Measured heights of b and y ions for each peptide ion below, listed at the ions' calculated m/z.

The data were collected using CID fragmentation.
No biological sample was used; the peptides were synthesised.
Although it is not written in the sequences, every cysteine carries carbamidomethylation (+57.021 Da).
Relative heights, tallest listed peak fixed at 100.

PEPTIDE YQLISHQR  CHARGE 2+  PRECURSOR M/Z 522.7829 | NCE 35
	175.119, 4 y1
	264.138, 2 y4(2+)
	292.129, 60 b2
	303.178, 12 y2
	320.680, 1 y5(2+)
	377.222, 18 y6(2+)
	405.213, 39 b3
	440.236, 13 y3
	441.251, 9 y7(2+)
	518.297, 1 b4
	527.268, 8 y4
	605.329, 2 b5
	640.353, 55 y5
	742.388, 6 b6
	753.437, 100 y6
	870.447, 3 b7
	881.495, 1 y7

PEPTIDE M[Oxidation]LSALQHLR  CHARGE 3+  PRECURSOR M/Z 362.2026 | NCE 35
	175.119, 4 y1
	213.135, 4 y3(2+)
	261.127, 12 b2
	277.164, 11 y4(2+)
	288.203, 10 y2
	333.706, 14 y5(2+)
	348.159, 2 b3
	369.224, 10 y6(2+)
	399.202, 2 b7(2+)
	412.741, 100 y7(2+)
	419.196, 2 b4
	425.262, 10 y3
	455.744, 1 b8(2+)
	469.283, 24 y8(2+)
	532.280, 2 b5
	553.320, 4 y4
	660.339, 1 b6
	666.405, 1 y5
	737.442, 1 y6
	797.397, 1 b7
	824.474, 1 y7
	910.482, 1 b8

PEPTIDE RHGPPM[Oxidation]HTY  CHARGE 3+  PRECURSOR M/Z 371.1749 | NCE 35
	147.587, 12 b2(2+)
	176.098, 17 b3(2+)
	182.081, 28 y1
	210.598, 9 y3(2+)
	224.624, 10 b4(2+)
	273.151, 7 b5(2+)
	283.129, 59 y2
	284.115, 7 y4(2+)
	294.167, 75 b2
	332.642, 4 y5(2+)
	346.668, 3 b6(2+)
	351.189, 100 b3
	381.168, 44 y6(2+)
	409.679, 62 y7(2+)
	415.198, 88 b7(2+)
	420.188, 4 y3
	465.722, 55 b8(2+)
	545.294, 2 b5
	567.223, 5 y4
	664.276, 43 y5
	692.330, 7 b6
	761.329, 2 y6
	818.350, 3 y7

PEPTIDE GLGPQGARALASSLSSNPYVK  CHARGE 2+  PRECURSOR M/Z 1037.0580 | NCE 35
	325.187, 1 b4
	409.245, 3 y3
	453.246, 1 b5
	461.267, 3 b10(2+)
	496.785, 1 b11(2+)
	506.297, 47 y4
	510.267, 3 b6
	540.301, 4 b12(2+)
	541.280, 1 y10(2+)
	581.304, 2 b7
	620.340, 8 y5
	633.340, 3 y12(2+)
	683.875, 4 b15(2+)
	707.372, 9 y6
	727.392, 3 b16(2+)
	737.405, 7 b8
	746.910, 4 y14(2+)
	782.428, 2 y15(2+)
	784.413, 9 b17(2+)
	794.404, 21 y7
	808.442, 7 b9
	810.939, 8 y16(2+)
	832.939, 10 b18(2+)
	907.488, 17 y8
	914.471, 48 b19(2+)
	921.526, 25 b10
	923.495, 20 y18(2+)
	952.005, 41 y19(2+)
	964.005, 43 b20(2+)
	992.564, 43 b11
	994.520, 20 y9
	1008.547, 7 y20(2+)
	1079.596, 14 b12
	1081.552, 17 y10
	1152.589, 17 y11
	1166.628, 14 b13
	1265.674, 6 y12
	1279.712, 32 b14
	1336.711, 5 y13
	1366.744, 21 b15
	1453.776, 20 b16
	1492.812, 4 y14
	1563.849, 1 y15
	1567.819, 100 b17
	1620.870, 1 y16
	1664.871, 1 b18
	1748.929, 1 y17
	1827.935, 6 b19
	1903.003, 1 y19
	1927.003, 2 b20

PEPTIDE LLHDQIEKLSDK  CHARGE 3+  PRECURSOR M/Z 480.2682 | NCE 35
	147.113, 2 y1
	175.090, 1 y3(2+)
	182.621, 1 b3(2+)
	227.175, 4 b2
	231.632, 1 y4(2+)
	240.134, 1 b4(2+)
	262.140, 1 y2
	295.679, 1 y5(2+)
	349.172, 2 y3
	360.200, 1 y6(2+)
	364.234, 4 b3
	416.742, 1 y7(2+)
	425.227, 1 b7(2+)
	462.256, 6 y4
	479.261, 1 b4
	489.274, 1 b8(2+)
	538.285, 15 y9(2+)
	545.816, 2 b9(2+)
	589.332, 2 b10(2+)
	590.351, 4 y5
	606.815, 100 y10(2+)
	607.320, 100 b5
	646.846, 9 b11(2+)
	663.357, 9 y11(2+)
	719.393, 3 y6
	720.404, 3 b6
	832.477, 1 y7
	849.446, 3 b7
	960.536, 1 y8
	977.541, 1 b8
	1075.563, 1 y9
	1090.625, 1 b9
	1177.658, 1 b10

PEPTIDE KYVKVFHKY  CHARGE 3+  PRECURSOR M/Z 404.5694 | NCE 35
	182.081, 8 y1
	224.121, 1 y3(2+)
	292.166, 5 b2
	297.655, 6 y4(2+)
	309.702, 2 b5(2+)
	310.176, 6 y2
	347.190, 13 y5(2+)
	383.237, 1 b6(2+)
	391.234, 2 b3
	411.237, 2 y6(2+)
	447.235, 6 y3
	451.766, 14 b7(2+)
	460.771, 15 y7(2+)
	515.813, 11 b8(2+)
	519.329, 5 b4
	542.303, 100 y8(2+)
	594.303, 8 y4
	618.397, 1 b5
	693.372, 3 y5
	765.466, 1 b6
	821.467, 2 y6
	902.525, 1 b7
	920.535, 1 y7

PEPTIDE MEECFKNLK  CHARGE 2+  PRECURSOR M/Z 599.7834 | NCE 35
	260.197, 11 y2
	261.090, 37 b2
	374.240, 35 y3
	390.133, 17 b3
	405.221, 11 y6(2+)
	413.167, 2 b6(2+)
	469.742, 91 y7(2+)
	470.189, 91 b7(2+)
	502.335, 20 y4
	534.263, 45 y8(2+)
	550.164, 13 b4
	649.403, 34 y5
	697.232, 15 b5
	809.434, 68 y6
	825.327, 11 b6
	938.476, 100 y7
	939.370, 57 b7
	1052.454, 45 b8
	1067.519, 21 y8

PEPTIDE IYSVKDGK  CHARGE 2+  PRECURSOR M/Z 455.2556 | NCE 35
	147.113, 1 y1
	204.134, 40 y2
	224.132, 1 y4(2+)
	277.155, 21 b2
	296.179, 1 b5(2+)
	317.182, 6 y6(2+)
	319.161, 5 y3
	364.187, 4 b3
	382.203, 1 b7(2+)
	398.714, 20 y7(2+)
	447.256, 30 y4
	463.255, 1 b4
	546.325, 7 y5
	591.350, 2 b5
	633.357, 100 y6
	706.377, 79 b6
	763.398, 2 b7
	796.420, 13 y7

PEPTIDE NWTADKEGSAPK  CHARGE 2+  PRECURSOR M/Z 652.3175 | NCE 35
	244.166, 22 y2
	301.130, 27 b2
	315.203, 4 y3
	402.177, 11 b3
	402.235, 11 y4
	416.214, 2 y8(2+)
	423.193, 1 b7(2+)
	451.704, 1 b8(2+)
	451.733, 1 y9(2+)
	459.256, 19 y5
	473.214, 5 b4
	502.256, 37 y10(2+)
	530.738, 4 b10(2+)
	579.265, 7 b11(2+)
	588.241, 34 b5
	588.299, 34 y6
	595.296, 40 y11(2+)
	716.336, 35 b6
	716.394, 35 y7
	831.421, 28 y8
	845.379, 11 b7
	902.400, 57 b8
	902.458, 57 y9
	989.432, 4 b9
	1003.505, 100 y10
	1060.469, 28 b10
	1157.522, 5 b11
	1189.585, 1 y11

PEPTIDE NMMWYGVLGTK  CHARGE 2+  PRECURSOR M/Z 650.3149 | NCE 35
	246.091, 25 b2
	248.160, 2 y2
	259.171, 1 y5(2+)
	305.182, 11 y3
	369.213, 1 y7(2+)
	377.131, 41 b3
	418.266, 14 y4
	462.253, 2 y8(2+)
	517.334, 5 y5
	527.773, 11 y9(2+)
	563.211, 27 b4
	574.356, 47 y6
	593.293, 25 y10(2+)
	726.274, 20 b5
	737.419, 67 y7
	783.295, 5 b6
	882.364, 9 b7
	923.499, 100 y8
	995.448, 9 b8
	1052.469, 2 b9
	1054.539, 90 y9
	1153.517, 4 b10
	1185.579, 1 y10

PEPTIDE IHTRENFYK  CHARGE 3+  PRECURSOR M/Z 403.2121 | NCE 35
	147.113, 3 y1
	229.126, 1 y3(2+)
	251.150, 28 b2
	254.653, 1 b4(2+)
	286.147, 1 y4(2+)
	310.176, 2 y2
	319.174, 1 b5(2+)
	352.198, 1 b3
	376.196, 2 b6(2+)
	428.719, 3 y6(2+)
	449.730, 8 b7(2+)
	457.245, 2 y3
	479.243, 100 y7(2+)
	508.299, 5 b4
	531.262, 11 b8(2+)
	547.773, 57 y8(2+)
	571.287, 1 y4
	637.342, 1 b5
	700.330, 1 y5
	751.385, 1 b6
	856.431, 1 y6
	898.453, 1 b7
	957.479, 1 y7

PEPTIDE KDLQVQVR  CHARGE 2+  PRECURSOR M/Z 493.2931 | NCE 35
	175.119, 9 y1
	243.140, 1 b4(2+)
	244.129, 2 b2
	251.161, 1 y4(2+)
	274.187, 1 y2
	315.190, 1 y5(2+)
	357.213, 3 b3
	402.246, 19 y3
	406.237, 1 b7(2+)
	429.246, 4 y7(2+)
	485.272, 52 b4
	501.314, 37 y4
	584.340, 5 b5
	629.373, 2 y5
	712.399, 1 b6
	742.457, 3 y6
	811.467, 4 b7
	857.484, 100 y7